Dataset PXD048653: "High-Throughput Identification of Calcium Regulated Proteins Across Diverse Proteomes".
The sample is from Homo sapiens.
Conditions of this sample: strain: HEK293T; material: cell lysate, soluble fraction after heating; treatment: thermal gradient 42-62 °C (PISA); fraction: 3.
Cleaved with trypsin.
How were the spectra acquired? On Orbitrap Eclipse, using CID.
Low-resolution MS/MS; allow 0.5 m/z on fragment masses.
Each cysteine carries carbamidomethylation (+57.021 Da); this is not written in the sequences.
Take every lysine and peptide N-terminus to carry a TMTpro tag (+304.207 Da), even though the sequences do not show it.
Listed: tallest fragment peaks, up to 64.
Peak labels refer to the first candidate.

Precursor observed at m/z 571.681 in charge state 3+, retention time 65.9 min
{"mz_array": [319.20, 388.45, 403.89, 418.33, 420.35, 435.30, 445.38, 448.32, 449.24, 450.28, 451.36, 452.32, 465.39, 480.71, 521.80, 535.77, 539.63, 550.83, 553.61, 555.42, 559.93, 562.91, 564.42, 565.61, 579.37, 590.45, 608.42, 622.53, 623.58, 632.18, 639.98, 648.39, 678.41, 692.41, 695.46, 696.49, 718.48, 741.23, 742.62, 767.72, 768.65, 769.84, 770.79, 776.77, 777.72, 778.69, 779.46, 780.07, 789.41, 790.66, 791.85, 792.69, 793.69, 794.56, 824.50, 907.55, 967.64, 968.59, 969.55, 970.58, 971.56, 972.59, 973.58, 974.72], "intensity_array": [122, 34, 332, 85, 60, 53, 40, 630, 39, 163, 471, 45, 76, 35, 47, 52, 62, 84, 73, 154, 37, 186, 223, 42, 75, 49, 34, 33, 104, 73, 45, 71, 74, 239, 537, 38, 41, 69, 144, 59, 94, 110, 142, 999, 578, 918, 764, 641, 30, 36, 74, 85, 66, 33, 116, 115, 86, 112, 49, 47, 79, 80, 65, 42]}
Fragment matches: -
Potential peptides: no confident match
Measured neutral mass: 1712.021 Da